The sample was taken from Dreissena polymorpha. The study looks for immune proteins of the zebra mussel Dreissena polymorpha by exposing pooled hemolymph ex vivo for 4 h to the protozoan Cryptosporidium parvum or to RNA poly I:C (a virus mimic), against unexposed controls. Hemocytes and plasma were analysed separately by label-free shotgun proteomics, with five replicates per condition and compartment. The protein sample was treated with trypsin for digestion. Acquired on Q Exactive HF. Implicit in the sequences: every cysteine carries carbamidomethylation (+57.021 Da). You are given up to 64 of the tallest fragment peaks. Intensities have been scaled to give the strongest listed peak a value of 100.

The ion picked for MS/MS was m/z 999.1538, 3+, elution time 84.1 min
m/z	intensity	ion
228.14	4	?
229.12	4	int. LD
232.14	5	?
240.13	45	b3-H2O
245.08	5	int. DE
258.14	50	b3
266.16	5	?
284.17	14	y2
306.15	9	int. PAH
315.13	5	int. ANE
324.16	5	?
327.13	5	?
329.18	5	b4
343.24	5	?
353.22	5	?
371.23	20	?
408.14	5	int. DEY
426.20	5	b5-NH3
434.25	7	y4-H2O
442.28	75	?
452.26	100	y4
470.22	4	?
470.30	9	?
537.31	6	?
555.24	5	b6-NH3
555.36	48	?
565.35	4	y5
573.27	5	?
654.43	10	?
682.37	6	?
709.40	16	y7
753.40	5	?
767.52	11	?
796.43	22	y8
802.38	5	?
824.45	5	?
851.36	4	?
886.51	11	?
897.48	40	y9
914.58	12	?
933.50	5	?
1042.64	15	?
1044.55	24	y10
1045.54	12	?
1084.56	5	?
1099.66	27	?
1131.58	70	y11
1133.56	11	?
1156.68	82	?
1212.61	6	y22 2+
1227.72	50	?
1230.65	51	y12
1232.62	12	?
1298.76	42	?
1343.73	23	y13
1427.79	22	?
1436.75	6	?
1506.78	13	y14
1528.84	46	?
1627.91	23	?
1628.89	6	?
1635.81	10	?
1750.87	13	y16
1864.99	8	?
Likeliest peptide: ASVANETEAQMLDEYIVSFTSGSIPAHK
Conf.: almost certain, 99%
Monoisotopic mass: 2994.4281 Da
Cleavages seen: 15 of 27
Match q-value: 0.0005
Organism: Dreissena polymorpha
Observed mass: 2994.440 Da
Residues whose order the peaks leave open: A1-V3, N5-E6, T7-L12, D13-E14, G22-S23, P25-A26, H27-K28
Probable second peptide in the scan: SVAIVTEAAGGGAFLVLPLGR/2 at m/z 999.58, with 232.14 -> y2, 371.23 -> b4, 442.28 -> y4, 470.30 -> b5, 555.36 -> y5, 654.43 -> y6, 767.52 -> y7, 914.58 -> y8, 1042.64 -> y10, 1084.56 -> b13, 1099.66 -> y11, 1156.68 -> y12, 1227.72 -> y13, 1298.76 -> y14, 1427.79 -> y15, 1528.84 -> y16, 1627.91 -> y17